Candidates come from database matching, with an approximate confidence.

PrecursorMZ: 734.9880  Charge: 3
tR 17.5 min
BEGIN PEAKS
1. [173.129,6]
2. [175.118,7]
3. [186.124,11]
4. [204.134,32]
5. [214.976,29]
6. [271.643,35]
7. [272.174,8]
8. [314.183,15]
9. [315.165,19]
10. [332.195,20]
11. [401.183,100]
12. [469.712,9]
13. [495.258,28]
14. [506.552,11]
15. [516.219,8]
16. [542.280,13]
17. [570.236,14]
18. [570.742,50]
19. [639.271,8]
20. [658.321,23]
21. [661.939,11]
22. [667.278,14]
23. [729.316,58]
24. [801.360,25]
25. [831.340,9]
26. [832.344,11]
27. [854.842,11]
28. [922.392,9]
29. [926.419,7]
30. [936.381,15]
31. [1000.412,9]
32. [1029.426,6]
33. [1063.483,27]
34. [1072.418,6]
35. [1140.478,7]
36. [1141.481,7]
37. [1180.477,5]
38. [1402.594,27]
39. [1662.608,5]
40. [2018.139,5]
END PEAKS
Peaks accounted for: 204.134 is y2 +GK | 332.195 is y3 +Q | 495.258 is y4 +Y | 658.321 is y5 +Y | 926.419 is y7 +MH | 1063.483 is y8 +H | 1402.594 is y11 +HSD | 831.340 is y14²⁺ +SGD | 542.280 is b4 | 271.643 is b4²⁺ | 801.360 is b7 +SGD | 401.183 is b7²⁺ | 469.712 is b8²⁺ +H | 1140.478 is b10 +SD | 570.742 is b10²⁺ | 639.271 is b11²⁺ +H | 854.842 is b14²⁺ +MHY | 936.381 is b15²⁺ +Y | 1000.412 is b16²⁺ +Q | 186.124 is y2-H2O | 314.183 is y3-H2O | 729.316 is precursor-NH3³⁺ | 1141.481 is b10 iso1
Peptide call: RRNDSGDHSDHMHYYQGK
Assignment confidence: confident
PTMs: none | Chemical formula: C90H131N33O31S | Theoretical neutral mass: 2201.9409 Da | Mass error: +0.6 ppm | Share of listed intensity explained: 76% | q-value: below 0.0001 | Precursor neutral mass: 2201.942 Da | Order not shown by the fragments: R1-D4, S5-D7, S9-D10, M12-H13, G17-K18

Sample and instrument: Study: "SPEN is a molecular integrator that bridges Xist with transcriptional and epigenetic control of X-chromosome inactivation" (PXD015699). In terms of species, the sample is from Mus musculus. Sample details: material: nuclear extract; extract: GFP-trap immunoprecipitate. Proteolytic enzyme: trypsin. Precursors were fragmented using HCD; instrument: Q Exactive HF-X.